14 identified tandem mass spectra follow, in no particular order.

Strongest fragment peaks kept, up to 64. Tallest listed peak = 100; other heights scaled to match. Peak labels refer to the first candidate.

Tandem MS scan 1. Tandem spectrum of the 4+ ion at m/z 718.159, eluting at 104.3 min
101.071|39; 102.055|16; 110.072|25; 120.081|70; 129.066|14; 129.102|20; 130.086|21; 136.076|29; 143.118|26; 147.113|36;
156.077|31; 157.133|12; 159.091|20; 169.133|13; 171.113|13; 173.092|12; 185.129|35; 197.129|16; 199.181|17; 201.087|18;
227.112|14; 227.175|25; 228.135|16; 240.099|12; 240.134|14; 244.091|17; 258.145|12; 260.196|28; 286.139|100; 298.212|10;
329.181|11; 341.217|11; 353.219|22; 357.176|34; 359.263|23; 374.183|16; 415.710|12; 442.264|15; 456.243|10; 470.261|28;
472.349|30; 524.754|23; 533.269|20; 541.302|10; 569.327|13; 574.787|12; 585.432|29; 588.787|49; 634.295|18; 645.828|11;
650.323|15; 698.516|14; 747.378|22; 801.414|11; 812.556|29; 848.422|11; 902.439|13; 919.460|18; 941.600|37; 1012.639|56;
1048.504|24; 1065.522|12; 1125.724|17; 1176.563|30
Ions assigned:
147.113 y1 +K
260.196 y2 +I
359.263 y3 +V
472.349 y4 +L
585.432 y5 +L
698.516 y6 +I
812.556 y7 +N
941.600 y8 +E
1012.639 y9 +A
1125.724 y10 +L
286.139 b3 +GDL
470.261 b5 +IA
569.327 b6 +V
129.102 y1-H2O
130.086 y1-NH3
258.145 a3
442.264 a5
298.212 internal-LIA
341.217 internal-NIL
353.219 internal-VPVG
357.176 internal-ENI
634.295 internal-PVGNHE
101.071 imm Q
102.055 imm E
110.072 imm H
Candidate sequences:
1. GDLIAVPVGNHEITAEQLAENILLVIK 98%
Mods: none
Chemical formula: C129H217N33O40
Theoretical neutral mass: 2868.5961 Da
Explained intensity: 48%
Bond coverage: 13 of 26
Protein's organism: Drosophila melanogaster

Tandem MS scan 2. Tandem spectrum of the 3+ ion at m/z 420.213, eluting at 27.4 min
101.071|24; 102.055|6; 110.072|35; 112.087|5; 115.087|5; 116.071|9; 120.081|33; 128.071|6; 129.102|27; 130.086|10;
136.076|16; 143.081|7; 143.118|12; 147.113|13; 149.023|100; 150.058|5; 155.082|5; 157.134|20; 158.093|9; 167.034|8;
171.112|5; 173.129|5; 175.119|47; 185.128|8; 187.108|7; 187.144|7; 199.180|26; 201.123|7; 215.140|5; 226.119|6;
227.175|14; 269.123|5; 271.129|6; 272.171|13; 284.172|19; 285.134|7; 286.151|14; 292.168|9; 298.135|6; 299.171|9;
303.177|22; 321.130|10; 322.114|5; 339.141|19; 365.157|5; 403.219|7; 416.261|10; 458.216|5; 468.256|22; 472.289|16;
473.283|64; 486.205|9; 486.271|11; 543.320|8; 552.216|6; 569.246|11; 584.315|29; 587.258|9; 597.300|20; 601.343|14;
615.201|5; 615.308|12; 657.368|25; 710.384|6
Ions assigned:
175.119 y1 +R
303.177 y2 +Q
416.261 y3 +L
473.283 y4 +G
601.343 y5 +Q
339.141 b3 +SNH
486.205 b4 +F
587.258 b5 +T
158.093 y1-NH3
286.151 y2-NH3
584.315 y5-NH3
321.130 b3-H2O
322.114 b3-NH3
569.246 b5-H2O
458.216 a4
299.171 internal-QGL
101.071 imm Q
110.072 imm H
112.087 imm R-NH3
120.081 imm F
Candidate sequences:
1. SNHFTAQGLQR 99%
Mods: none
Chemical formula: C53H83N19O17
Theoretical neutral mass: 1257.6214 Da
Explained intensity: 41%
Bond coverage: 8 of 10
Protein's organism: Drosophila melanogaster

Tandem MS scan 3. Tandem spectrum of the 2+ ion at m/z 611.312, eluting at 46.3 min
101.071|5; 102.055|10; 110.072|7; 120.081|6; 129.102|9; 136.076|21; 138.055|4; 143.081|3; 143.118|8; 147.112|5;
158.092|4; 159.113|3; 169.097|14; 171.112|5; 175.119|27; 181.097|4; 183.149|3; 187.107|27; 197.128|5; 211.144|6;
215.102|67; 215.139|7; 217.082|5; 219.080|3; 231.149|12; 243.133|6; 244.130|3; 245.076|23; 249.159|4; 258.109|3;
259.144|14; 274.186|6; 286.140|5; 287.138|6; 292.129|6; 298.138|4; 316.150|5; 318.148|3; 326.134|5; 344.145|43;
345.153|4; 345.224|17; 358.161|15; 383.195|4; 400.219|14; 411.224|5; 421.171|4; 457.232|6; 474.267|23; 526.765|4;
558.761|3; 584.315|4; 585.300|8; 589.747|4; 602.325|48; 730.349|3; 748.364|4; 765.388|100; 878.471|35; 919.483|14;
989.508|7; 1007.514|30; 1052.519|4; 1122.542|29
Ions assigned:
175.119 y1 +R
274.186 y2 +V
345.224 y3 +A
474.267 y4 +E
602.325 y5 +Q
765.388 y6 +Y
383.195 y6++
878.471 y7 +L
1007.514 y8 +E
1122.542 y9 +D
215.102 b2 +VD
344.145 b3 +E
457.232 b4 +L
158.092 y1-NH3
584.315 y5-H2O
585.300 y5-NH3
989.508 y8-H2O
326.134 b3-H2O
187.107 a2
316.150 a3
143.118 internal-AV-CO
171.112 internal-AV
215.139 internal-EL-CO
217.082 internal-DE-CO
243.133 internal-EL
245.076 internal-DE
258.109 internal-QE
292.129 internal-YQ
358.161 internal-DEL
421.171 internal-YQE
101.071 imm Q
102.055 imm E
136.076 imm Y
Candidate sequences:
1. VDELYQEAVR 99%
Mods: none
Chemical formula: C53H84N14O19
Theoretical neutral mass: 1220.6037 Da
Explained intensity: 77%
Bond coverage: 9 of 9
Protein's organism: Drosophila melanogaster

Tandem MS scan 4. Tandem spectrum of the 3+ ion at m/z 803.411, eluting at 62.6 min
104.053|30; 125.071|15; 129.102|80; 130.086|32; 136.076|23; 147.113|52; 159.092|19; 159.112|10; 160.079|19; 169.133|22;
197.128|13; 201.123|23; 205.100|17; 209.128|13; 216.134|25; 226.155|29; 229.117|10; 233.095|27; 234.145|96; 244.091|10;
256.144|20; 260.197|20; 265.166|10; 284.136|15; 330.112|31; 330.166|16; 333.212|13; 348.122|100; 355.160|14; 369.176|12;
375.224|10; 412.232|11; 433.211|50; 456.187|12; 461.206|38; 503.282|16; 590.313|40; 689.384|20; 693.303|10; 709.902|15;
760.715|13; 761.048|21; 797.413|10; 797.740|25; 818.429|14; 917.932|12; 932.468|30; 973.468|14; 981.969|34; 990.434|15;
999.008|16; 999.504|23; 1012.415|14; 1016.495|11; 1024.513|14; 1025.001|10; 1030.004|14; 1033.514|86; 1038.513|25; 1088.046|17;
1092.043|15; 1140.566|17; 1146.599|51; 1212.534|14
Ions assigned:
147.113 y1 +K
234.145 y2 +S
333.212 y3 +V
709.902 y12++
999.008 y17++
1092.043 y18++ +W
1140.566 y19++ +P
760.715 y19+++
226.155 b2 +KP
412.232 b3 +W
990.434 b8
981.969 b16++
1038.513 b17++ +L
1088.046 b18++ +V
129.102 y1-H2O
130.086 y1-NH3
216.134 y2-H2O
209.128 b2-NH3
1030.004 b17-NH3++
797.413 p-H2O+++
797.740 p-NH3+++
456.187 internal-PWGD
136.076 imm Y
159.092 imm W
761.048 y19+++ isotope
999.504 y17++ isotope
Candidate sequences:
1. KPWGDQYDYLNTRPVELVSK 90%
Mods: none
Chemical formula: C110H166N28O33
Theoretical neutral mass: 2407.2172 Da
Explained intensity: 43%
Bond coverage: 8 of 19
Protein's organism: Drosophila melanogaster

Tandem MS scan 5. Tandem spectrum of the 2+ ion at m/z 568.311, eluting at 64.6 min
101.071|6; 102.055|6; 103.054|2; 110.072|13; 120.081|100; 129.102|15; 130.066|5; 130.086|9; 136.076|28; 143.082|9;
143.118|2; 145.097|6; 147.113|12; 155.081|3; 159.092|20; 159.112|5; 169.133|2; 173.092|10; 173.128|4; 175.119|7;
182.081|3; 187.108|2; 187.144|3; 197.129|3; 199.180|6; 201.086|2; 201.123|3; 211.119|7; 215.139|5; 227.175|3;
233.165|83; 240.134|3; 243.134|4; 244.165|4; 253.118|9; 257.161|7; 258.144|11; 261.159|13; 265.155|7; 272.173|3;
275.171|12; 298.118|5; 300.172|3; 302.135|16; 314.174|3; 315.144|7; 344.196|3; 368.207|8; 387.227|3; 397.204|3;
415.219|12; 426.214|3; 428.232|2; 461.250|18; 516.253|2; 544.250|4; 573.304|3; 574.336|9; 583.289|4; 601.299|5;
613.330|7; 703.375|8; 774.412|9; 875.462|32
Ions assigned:
147.113 y1 +K
275.171 y2 +Q
461.250 y3 +W
574.336 y4 +L
703.375 y5 +E
774.412 y6 +A
875.462 y7 +T
261.159 b2 +FI
129.102 y1-H2O
130.086 y1-NH3
257.161 y2-H2O
258.144 y2-NH3
344.196 b3-H2O
233.165 a2
145.097 internal-TA-CO
155.081 internal-TA-H2O
173.092 internal-TA
187.144 internal-IT-CO
197.129 internal-IT-H2O
201.086 internal-AE
215.139 internal-IT
243.134 internal-EL
272.173 internal-LW-CO
300.172 internal-LW
302.135 internal-TAE
315.144 internal-WQ
415.219 internal-ITAE
428.232 internal-LWQ
101.071 imm Q
102.055 imm E
120.081 imm F
159.092 imm W
Candidate sequences:
1. FITAELWQK 99%
Mods: none
Chemical formula: C55H82N12O14
Theoretical neutral mass: 1134.6073 Da
Explained intensity: 72%
Bond coverage: 7 of 8

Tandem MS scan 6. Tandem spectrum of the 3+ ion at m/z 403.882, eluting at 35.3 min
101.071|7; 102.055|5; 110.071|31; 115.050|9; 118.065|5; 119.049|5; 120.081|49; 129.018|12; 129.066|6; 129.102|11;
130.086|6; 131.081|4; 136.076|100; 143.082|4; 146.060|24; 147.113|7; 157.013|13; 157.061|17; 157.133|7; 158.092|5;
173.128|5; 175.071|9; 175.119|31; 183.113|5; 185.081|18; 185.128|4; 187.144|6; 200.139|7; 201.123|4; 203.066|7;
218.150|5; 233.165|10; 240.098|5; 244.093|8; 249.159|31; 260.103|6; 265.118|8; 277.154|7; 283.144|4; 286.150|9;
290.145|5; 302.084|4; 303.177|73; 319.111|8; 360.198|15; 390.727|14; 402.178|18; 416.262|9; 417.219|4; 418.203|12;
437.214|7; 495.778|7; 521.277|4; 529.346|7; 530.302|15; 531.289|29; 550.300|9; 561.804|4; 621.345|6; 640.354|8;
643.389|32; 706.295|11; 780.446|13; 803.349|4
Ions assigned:
175.119 y1 +R
303.177 y2 +Q
416.262 y3 +L
529.346 y4 +L
643.389 y5 +N
780.446 y6 +H
390.727 y6++
561.804 y9++ +DQV
203.066 b2 +SD
158.092 y1-NH3
286.150 y2-NH3
495.778 y8-NH3++
175.071 a2
101.071 imm Q
110.071 imm H
Candidate sequences:
1. SDQVHNLLQR 99%
Mods: none
Chemical formula: C50H84N18O17
Theoretical neutral mass: 1208.6262 Da
Explained intensity: 31%
Bond coverage: 8 of 9
Protein's organism: Drosophila melanogaster

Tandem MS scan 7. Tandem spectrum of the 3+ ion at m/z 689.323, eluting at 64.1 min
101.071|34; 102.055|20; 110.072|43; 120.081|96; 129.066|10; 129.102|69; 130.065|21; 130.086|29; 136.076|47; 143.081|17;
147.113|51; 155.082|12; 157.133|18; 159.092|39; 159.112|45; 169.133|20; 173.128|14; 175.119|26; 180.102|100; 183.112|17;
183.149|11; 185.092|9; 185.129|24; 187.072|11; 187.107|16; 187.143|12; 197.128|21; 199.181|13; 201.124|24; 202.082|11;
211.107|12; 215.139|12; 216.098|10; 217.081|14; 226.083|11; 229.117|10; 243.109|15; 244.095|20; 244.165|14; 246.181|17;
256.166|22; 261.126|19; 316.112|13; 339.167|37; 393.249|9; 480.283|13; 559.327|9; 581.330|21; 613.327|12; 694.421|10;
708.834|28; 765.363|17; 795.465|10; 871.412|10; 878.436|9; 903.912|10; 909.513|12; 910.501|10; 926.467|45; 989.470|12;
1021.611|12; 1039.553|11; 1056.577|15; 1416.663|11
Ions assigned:
147.113 y1 +K
246.181 y2 +V
393.249 y3 +F
197.128 y3++
480.283 y4 +S
581.330 y5 +T
694.421 y6 +I
795.465 y7 +T
909.513 y8 +N
1056.577 y9 +F
261.126 b2 +LM[Oxidation]
129.102 y1-H2O
130.086 y1-NH3
1039.553 y9-NH3
102.055 imm E
120.081 imm F
Candidate sequences:
1. LM[Oxidation]EDDM[Oxidation]DKFNTITSFVK 99%
Mods: oxidation on M2 and oxidation on M6
Chemical formula: C89H140N20O32S2
Theoretical neutral mass: 2064.9384 Da
Explained intensity: 30%
Bond coverage: 10 of 16
Protein's organism: Drosophila melanogaster

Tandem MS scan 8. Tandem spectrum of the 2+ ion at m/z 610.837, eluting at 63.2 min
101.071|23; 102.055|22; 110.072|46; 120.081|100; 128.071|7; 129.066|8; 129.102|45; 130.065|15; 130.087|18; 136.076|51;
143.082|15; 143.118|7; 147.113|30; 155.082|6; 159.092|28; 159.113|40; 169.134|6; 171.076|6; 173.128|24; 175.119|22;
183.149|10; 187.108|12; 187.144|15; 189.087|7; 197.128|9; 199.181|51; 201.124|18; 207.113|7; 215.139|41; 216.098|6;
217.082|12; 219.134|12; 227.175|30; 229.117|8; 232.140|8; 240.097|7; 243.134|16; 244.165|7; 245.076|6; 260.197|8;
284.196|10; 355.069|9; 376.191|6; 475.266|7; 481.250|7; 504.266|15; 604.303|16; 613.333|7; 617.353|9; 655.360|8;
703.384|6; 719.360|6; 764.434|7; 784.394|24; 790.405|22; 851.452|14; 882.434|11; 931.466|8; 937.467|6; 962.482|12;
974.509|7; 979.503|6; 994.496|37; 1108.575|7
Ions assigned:
175.119 y1 +R
232.140 y2 +G
604.303 y6
790.405 y8 +SV
937.467 y9 +F
994.496 y10 +G
227.175 b2 +IL
284.196 b3 +G
199.181 a2
102.055 imm E
120.081 imm F
Candidate sequences:
1. ILGFSVTAAEGR 99%
Mods: none
Chemical formula: C54H89N15O17
Theoretical neutral mass: 1219.6561 Da
Explained intensity: 30%
Bond coverage: 6 of 11
Protein's organism: Drosophila melanogaster

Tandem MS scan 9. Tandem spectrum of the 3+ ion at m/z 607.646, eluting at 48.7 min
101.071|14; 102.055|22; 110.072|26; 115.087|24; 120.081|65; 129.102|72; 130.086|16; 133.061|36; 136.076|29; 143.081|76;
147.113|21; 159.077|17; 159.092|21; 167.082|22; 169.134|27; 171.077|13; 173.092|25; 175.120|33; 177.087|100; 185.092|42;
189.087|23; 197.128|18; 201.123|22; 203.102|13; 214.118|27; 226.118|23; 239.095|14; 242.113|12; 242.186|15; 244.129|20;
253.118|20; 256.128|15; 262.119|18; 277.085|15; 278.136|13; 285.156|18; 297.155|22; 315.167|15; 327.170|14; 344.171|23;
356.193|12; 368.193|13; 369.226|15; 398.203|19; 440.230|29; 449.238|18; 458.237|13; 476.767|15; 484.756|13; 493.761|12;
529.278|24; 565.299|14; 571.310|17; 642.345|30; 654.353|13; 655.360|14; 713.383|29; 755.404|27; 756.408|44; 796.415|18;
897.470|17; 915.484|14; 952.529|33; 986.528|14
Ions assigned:
177.087 y2 +SA
278.136 y3 +T
242.186 b2 +LK
571.310 b5 +EEA
642.345 b6 +A
713.383 b7 +A
915.484 b9 +TT
458.237 b9++
986.528 b10 +A
493.761 b10++
529.278 b11++ +A
159.077 y2-H2O
796.415 b8-H2O
897.470 b9-H2O
449.238 b9-H2O++
484.756 b10-H2O++
214.118 internal-AAA
226.118 internal-AAT-H2O
244.129 internal-AAT
285.156 internal-AAAA
315.167 internal-AAAT
102.055 imm E
Candidate sequences:
1. LKEEAAATTAAAAAATTTSA 90%
Mods: none
Chemical formula: C75H129N21O31
Theoretical neutral mass: 1819.9163 Da
Explained intensity: 32%
Bond coverage: 9 of 19

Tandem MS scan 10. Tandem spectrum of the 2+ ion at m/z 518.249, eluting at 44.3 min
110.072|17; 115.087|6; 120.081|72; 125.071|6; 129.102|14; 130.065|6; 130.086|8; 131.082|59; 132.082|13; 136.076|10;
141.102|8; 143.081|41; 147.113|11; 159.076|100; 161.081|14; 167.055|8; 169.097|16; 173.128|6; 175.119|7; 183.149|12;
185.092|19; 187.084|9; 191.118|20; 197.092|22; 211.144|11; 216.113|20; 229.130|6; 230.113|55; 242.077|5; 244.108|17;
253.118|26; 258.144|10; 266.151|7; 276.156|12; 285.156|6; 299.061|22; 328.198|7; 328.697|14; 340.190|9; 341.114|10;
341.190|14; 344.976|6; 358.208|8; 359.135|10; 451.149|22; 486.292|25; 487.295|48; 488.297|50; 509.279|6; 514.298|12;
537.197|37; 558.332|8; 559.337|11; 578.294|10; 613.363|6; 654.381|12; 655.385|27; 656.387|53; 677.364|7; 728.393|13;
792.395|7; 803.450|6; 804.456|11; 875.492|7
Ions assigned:
147.113 y1 +K
578.294 y6
677.364 y7 +V
792.395 y8 +D
244.108 b2 +GW
359.135 b3 +D
129.102 y1-H2O
130.086 y1-NH3
358.208 y4-CH4SO
514.298 y6-CH4SO
613.363 y7-CH4SO
728.393 y8-CH4SO
216.113 a2
Candidate sequences:
1. GWDVGVAGM[Oxidation]K 90%
Mods: oxidation on M9
Chemical formula: C45H70N12O14S
Theoretical neutral mass: 1034.4855 Da
Explained intensity: 12%
Bond coverage: 4 of 9
Protein's organism: Drosophila melanogaster

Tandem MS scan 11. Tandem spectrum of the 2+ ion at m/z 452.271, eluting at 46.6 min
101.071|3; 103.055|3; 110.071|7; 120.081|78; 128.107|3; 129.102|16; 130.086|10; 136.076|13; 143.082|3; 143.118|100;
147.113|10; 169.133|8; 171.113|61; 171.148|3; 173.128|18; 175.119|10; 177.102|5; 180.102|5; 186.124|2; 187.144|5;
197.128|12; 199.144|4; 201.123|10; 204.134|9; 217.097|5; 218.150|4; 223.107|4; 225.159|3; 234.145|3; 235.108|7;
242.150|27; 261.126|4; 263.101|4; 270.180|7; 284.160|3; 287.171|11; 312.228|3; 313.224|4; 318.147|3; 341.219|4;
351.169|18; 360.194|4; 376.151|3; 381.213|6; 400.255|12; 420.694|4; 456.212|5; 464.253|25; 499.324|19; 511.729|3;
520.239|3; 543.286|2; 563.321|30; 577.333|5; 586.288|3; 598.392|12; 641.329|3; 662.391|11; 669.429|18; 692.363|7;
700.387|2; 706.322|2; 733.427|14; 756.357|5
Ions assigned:
147.113 y1 +K
204.134 y2 +G
351.169 y3 +M[Oxidation]
464.253 y4 +L
563.321 y5 +V
662.391 y6 +V
733.427 y7 +A
171.113 b2 +GL
242.150 b3 +A
341.219 b4 +V
129.102 y1-H2O
130.086 y1-NH3
186.124 y2-H2O
287.171 y3-CH4SO
400.255 y4-CH4SO
499.324 y5-CH4SO
598.392 y6-CH4SO
669.429 y7-CH4SO
143.118 a2
313.224 a4
171.148 internal-VV-CO
199.144 internal-VV
261.126 internal-LM[Oxidation]
270.180 internal-AVV
312.228 internal-VVL
318.147 internal-LM[Oxidation]G
360.194 internal-VLM[Oxidation]
Candidate sequences:
1. GLAVVLM[Oxidation]GK 99%
Mods: oxidation on M7
Chemical formula: C40H74N10O11S
Theoretical neutral mass: 902.5259 Da
Explained intensity: 62%
Bond coverage: 7 of 8
Protein's organism: Drosophila melanogaster

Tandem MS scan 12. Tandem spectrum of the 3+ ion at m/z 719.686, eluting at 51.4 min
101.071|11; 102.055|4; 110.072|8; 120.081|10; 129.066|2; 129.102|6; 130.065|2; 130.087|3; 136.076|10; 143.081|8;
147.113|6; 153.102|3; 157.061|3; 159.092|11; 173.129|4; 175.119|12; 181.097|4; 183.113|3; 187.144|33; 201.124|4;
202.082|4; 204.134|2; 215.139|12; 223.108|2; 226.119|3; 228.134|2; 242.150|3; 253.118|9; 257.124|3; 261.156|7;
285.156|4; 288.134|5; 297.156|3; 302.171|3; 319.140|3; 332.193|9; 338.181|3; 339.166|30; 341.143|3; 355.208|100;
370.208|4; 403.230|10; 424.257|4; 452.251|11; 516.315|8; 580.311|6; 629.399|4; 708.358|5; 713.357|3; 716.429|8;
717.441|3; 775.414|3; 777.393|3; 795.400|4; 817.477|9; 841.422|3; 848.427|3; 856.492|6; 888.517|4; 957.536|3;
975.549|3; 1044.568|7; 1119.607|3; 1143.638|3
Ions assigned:
147.113 y1 +K
204.134 y2 +G
261.156 y3 +G
332.193 y4 +A
403.230 y5 +A
516.315 y6 +L
629.399 y7 +L
716.429 y8 +S
817.477 y9 +T
888.517 y10 +A
975.549 y11 +S
1119.607 y13 +GS
215.139 b2 +TL
302.171 b3 +S
129.102 y1-H2O
130.087 y1-NH3
957.536 y11-H2O
1044.568 y12-H2O
187.144 a2
257.124 internal-AAGG
101.071 imm Q
102.055 imm E
Candidate sequences:
1. TLSGSSM[Oxidation]QETGSSATSLLAAGGK 99%
Mods: oxidation on M7
Chemical formula: C86H149N25O37S
Theoretical neutral mass: 2156.0267 Da
Explained intensity: 33%
Bond coverage: 14 of 22

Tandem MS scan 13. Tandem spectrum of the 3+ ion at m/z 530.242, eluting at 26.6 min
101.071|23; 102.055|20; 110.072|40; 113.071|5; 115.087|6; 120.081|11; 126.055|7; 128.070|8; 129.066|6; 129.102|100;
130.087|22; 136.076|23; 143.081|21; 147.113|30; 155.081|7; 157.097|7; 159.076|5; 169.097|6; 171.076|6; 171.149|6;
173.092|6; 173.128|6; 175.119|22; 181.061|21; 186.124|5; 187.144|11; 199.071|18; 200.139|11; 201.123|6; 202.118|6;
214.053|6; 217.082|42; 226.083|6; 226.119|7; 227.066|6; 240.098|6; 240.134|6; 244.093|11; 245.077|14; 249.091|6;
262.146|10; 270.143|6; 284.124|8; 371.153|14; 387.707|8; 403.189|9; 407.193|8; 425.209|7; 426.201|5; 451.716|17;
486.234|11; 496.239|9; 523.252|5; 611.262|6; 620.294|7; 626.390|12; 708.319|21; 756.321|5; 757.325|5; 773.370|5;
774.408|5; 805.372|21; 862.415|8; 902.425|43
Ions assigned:
147.113 y1 +K
496.239 y4 +AYD
611.262 y5 +D
708.319 y6 +P
805.372 y7 +P
403.189 y7++
902.425 y8 +P
451.716 y8++
245.077 b2 +DE
129.102 y1-H2O
130.087 y1-NH3
407.193 y3-H2O
227.066 b2-H2O
217.082 a2
284.124 internal-PDA
101.071 imm Q
102.055 imm E
136.076 imm Y
Candidate sequences:
1. DEQDAKPPPDAYDK 99%
Mods: none
Chemical formula: C68H101N17O27
Theoretical neutral mass: 1587.7053 Da
Explained intensity: 50%
Bond coverage: 7 of 13
Protein's organism: Drosophila melanogaster

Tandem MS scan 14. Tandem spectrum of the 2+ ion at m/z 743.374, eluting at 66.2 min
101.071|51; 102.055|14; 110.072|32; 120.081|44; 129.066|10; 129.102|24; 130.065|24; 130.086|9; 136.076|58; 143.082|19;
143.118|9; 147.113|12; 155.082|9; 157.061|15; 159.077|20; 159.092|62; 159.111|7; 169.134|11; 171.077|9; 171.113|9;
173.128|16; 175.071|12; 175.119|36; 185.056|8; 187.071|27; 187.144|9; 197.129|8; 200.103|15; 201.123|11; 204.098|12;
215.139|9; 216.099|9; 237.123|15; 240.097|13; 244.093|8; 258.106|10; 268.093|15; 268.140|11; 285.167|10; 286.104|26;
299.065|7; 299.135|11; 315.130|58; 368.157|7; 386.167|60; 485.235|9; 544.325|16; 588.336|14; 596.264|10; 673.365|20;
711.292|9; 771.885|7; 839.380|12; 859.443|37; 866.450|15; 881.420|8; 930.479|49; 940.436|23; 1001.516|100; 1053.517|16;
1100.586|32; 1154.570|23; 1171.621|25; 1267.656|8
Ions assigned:
175.119 y1 +R
544.325 y4 +QQL
673.365 y5 +E
859.443 y6 +W
930.479 y7 +A
1001.516 y8 +A
1100.586 y9 +V
1171.621 y10 +A
187.071 b2 +DA
315.130 b3 +Q
386.167 b4 +A
485.235 b5 +V
368.157 b4-H2O
159.077 a2
143.082 internal-AA
143.118 internal-AV-CO
171.113 internal-AV
200.103 internal-AQ
240.097 internal-EQ-H2O
258.106 internal-EQ
101.071 imm Q
102.055 imm E
159.092 imm W
Candidate sequences:
1. DAQAVAAWEQQLR 99%
Mods: none
Chemical formula: C64H100N20O21
Theoretical neutral mass: 1484.7372 Da
Explained intensity: 53%
Bond coverage: 9 of 12
Protein's organism: Drosophila melanogaster

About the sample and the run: Sample origin: Drosophila melanogaster. Protease for the digest: trypsin. Fragmentation by HCD; spectra measured on Q Exactive.